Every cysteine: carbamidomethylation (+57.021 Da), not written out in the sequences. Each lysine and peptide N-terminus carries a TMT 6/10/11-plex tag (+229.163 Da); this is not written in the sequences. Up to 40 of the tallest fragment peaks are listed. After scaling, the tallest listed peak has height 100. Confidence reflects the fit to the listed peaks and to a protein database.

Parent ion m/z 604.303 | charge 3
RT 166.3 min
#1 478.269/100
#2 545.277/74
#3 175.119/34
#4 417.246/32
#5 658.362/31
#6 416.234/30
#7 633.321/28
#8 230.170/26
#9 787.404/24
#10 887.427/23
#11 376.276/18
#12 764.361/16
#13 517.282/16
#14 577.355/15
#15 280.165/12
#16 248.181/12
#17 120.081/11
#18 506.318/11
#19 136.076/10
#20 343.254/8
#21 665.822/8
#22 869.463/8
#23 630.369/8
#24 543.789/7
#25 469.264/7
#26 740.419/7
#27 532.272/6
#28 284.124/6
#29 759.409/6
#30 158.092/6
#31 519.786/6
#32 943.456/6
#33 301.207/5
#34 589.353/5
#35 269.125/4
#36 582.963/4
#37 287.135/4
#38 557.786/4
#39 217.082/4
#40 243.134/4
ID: ADEIEM[+15.9949]IMTDLER - 0.90
PTMs: oxidation on M6; Elemental formula: C72[13C]4H128N17[15N]O28S2; Intensity explained: 55%; Protein match: Homeobox protein cut-like 1 (CUX1, P39880); Species: Homo sapiens; Measured neutral mass: 1809.887 Da
What each peak is: [(175.119, "y1 +R"), (417.246, "y3 +LE"), (532.272, "y4 +D"), (633.321, "y5 +T"), (764.361, "y6 +M"), (301.207, "b1 +A"), (416.234, "b2 +D"), (545.277, "b3 +E"), (658.362, "b4 +I"), (787.404, "b5 +E"), (158.092, "y1-NH3"), (287.135, "y2-NH3"), (517.282, "a3"), (630.369, "a4"), (759.409, "a5"), (582.963, "parent-CH4SO+++"), (217.082, "int TD"), (243.134, "int EI"), (230.170, "whole tag")]

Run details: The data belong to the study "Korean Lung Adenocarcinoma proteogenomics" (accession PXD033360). The sample comes from Homo sapiens. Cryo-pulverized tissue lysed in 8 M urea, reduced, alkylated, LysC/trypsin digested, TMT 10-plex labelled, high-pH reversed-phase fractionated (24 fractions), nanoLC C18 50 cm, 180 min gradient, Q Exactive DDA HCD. Recorded for this sample: material: lung tissue; clinical group: never-smoker lung adenocarcinoma without EGFR or ALK alteration; extract: tryptic peptides, high-pH reversed-phase fraction, global proteome; fraction: 4. Proteins were subjected to digestion with trypsin. The instrument was Q Exactive, and the fragmentation method was HCD.